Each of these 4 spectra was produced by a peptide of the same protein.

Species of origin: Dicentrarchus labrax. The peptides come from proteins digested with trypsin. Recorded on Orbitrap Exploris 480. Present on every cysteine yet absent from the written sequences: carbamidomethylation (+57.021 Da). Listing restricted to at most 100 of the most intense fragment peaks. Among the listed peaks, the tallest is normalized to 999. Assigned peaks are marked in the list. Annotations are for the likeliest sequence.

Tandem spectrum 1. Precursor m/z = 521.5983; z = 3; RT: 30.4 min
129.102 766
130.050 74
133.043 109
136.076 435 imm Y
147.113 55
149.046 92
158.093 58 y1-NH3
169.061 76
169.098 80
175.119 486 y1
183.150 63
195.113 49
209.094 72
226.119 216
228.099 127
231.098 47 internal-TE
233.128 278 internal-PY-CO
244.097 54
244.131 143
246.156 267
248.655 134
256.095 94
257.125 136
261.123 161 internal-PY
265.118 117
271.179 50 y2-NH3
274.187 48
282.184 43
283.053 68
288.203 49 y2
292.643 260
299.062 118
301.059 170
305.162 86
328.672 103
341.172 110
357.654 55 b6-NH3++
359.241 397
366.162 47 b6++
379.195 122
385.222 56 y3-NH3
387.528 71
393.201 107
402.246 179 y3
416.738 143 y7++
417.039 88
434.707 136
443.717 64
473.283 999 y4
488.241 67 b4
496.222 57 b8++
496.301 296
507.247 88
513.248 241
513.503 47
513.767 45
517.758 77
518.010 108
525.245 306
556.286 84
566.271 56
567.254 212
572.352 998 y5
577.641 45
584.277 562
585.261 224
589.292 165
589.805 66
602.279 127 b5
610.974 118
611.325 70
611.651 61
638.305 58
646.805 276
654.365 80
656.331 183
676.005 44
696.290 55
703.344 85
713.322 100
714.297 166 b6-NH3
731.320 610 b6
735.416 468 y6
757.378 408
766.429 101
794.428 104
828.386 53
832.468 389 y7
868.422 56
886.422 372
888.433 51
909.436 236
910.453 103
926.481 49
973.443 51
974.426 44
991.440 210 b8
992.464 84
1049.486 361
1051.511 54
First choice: KTEENEPYVANLR - 99%

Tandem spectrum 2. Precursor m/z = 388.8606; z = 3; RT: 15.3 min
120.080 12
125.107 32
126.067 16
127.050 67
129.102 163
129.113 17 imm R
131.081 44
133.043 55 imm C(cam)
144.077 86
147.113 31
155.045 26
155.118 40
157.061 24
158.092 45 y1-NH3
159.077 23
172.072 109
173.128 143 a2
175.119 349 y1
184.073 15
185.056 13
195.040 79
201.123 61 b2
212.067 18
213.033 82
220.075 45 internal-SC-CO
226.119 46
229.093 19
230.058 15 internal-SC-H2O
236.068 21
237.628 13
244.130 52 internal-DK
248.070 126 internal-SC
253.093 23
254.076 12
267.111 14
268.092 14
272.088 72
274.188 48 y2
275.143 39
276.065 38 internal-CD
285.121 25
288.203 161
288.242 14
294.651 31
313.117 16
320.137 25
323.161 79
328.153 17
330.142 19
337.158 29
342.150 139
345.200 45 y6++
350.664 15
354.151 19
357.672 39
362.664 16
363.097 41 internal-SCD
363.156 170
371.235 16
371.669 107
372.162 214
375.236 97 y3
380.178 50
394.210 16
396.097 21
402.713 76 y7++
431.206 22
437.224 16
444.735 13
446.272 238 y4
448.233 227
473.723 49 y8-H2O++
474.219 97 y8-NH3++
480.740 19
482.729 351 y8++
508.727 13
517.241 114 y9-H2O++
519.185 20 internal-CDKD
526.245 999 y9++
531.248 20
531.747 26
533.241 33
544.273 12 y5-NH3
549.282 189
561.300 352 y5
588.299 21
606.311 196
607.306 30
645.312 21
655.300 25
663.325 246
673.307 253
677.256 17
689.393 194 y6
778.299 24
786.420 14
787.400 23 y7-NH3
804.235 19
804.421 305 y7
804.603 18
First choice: LSCDKDATVR - 99%
Likely co-fragmented peptide: NGGTCIR, charge 2, m/z 389.19; its peaks: 172.072 [b2]; 229.093 [b3]; 288.203 [y2]; 330.142 [b4]; 448.233 [y3]; 549.282 [y4]; 663.325 [y6]

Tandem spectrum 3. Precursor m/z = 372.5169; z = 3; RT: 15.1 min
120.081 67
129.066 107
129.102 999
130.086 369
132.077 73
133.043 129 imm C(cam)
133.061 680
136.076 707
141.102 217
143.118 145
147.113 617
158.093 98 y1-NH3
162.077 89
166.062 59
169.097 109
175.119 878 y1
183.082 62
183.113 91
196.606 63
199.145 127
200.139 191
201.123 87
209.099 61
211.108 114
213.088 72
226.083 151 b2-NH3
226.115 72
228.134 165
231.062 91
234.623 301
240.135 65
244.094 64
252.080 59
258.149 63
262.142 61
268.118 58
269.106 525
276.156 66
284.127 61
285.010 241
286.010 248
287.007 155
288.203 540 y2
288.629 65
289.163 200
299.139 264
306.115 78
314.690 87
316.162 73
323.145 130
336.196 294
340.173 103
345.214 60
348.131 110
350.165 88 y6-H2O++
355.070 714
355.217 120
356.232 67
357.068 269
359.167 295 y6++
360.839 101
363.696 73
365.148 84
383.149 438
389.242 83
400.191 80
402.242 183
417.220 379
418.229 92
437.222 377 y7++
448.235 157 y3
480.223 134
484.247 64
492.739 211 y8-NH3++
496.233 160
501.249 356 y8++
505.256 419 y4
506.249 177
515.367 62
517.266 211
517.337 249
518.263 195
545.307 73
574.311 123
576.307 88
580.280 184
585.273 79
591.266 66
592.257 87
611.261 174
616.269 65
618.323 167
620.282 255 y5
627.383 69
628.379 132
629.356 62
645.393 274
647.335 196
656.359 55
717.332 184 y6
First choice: NQRPDGCIR - 99%

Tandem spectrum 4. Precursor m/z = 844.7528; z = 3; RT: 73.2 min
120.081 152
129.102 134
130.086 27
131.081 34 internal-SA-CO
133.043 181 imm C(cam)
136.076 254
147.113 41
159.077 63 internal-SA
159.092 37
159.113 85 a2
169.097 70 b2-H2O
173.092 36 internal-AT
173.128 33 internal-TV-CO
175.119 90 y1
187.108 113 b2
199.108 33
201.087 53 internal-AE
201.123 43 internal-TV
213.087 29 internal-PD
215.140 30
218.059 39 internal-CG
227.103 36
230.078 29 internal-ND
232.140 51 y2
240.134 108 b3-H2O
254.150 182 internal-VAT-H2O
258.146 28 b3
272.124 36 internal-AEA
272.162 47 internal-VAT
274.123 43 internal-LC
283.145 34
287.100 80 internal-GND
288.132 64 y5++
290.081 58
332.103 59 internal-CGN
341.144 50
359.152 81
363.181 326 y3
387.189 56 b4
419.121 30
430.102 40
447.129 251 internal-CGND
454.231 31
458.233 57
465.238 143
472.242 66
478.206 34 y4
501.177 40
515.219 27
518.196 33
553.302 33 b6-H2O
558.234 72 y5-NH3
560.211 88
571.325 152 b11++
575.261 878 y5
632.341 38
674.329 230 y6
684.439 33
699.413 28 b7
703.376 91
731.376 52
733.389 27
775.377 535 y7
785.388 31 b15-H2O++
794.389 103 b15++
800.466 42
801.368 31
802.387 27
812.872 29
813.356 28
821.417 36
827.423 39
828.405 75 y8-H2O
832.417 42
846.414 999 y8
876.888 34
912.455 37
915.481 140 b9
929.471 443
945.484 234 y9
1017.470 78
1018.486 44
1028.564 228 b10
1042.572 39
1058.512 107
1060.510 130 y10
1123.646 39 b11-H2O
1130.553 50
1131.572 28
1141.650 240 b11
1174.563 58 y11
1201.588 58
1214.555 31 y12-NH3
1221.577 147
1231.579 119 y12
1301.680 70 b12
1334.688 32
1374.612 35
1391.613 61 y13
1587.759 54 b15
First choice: VSAEALKTDILCGNDVATVPDMGR - 99%

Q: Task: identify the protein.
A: Alpha-2-macroglobulin (LOC127362918, A0A8P4G962).